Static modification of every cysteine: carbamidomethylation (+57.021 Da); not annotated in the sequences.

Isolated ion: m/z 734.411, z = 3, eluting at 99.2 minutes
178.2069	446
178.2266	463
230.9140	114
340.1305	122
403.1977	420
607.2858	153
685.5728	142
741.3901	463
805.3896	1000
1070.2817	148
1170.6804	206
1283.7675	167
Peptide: STLLK[GG]LLTGELLPTDGM[Oxidation]IR, probability 60%
Fragment matches: 403.1977 (y7(2+)) | 607.2858 (y5) | 741.3901 (y7-64) | 805.3896 (y7) | 1170.6804 (b10) | 1283.7675 (b11)

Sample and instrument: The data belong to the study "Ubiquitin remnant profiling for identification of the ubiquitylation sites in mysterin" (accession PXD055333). The sample was sourced from Homo sapiens. Recorded for this sample: strain: HEK293T; material: cells; genotype: mysterin wild type overexpression; extract: K-ε-GG ubiquitin remnant peptide enrichment. The peptides come from proteins digested with trypsin. Setup: Orbitrap Fusion Lumos, HCD.